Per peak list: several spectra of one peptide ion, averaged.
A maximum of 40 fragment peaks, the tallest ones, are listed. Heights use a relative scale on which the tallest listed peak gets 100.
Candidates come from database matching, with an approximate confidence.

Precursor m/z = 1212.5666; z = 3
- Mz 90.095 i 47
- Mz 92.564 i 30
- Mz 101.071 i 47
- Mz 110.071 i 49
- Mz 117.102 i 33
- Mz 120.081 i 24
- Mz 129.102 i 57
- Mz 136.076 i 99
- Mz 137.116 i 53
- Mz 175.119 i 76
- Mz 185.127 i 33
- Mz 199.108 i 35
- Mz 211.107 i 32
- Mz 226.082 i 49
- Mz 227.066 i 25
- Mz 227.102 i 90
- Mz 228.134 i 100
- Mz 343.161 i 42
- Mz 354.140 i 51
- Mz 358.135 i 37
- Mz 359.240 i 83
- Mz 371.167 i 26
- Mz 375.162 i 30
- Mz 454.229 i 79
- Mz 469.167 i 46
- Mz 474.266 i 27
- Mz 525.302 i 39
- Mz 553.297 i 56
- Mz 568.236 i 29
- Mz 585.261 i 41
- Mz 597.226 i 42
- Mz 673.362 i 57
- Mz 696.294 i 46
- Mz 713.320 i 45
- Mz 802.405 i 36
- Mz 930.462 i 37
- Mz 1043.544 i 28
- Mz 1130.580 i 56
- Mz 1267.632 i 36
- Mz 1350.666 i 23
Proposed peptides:
#1 VQDQNQIPELNVYQCGTYQM[Oxidation]HSLQEAQDIAR (prob. 0.90)
Modified residues: oxidation on M20 | Formula: C153H239N45O54S2 | Monoisotopic mass: 3634.6780 Da | Bond coverage: 13 of 30 | Species: Escherichia coli
Peak assignments:
m/z 101.071: Imm-Q
m/z 110.071: Imm-H
m/z 136.076: Imm-Y
m/z 175.119: y1
m/z 185.127: IA internal
m/z 199.108: PE-28 internal
m/z 211.107: b2-17
m/z 227.102: PE internal
m/z 228.134: b2
m/z 343.161: b3
m/z 358.135: DQN internal
m/z 359.240: y3
m/z 371.167: QNQ internal
m/z 454.229: PELN internal
m/z 474.266: y4
m/z 553.297: PELNV internal
m/z 568.236: b5-17
m/z 585.261: b5
m/z 673.362: y6
m/z 696.294: b6-17
m/z 713.320: b6
m/z 802.405: y7
m/z 930.462: y8
m/z 1043.544: y9
m/z 1130.580: y10
m/z 1267.632: y11
m/z 1350.666: y12-64

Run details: Derived from Escherichia coli. Fragmentation was done with HCD.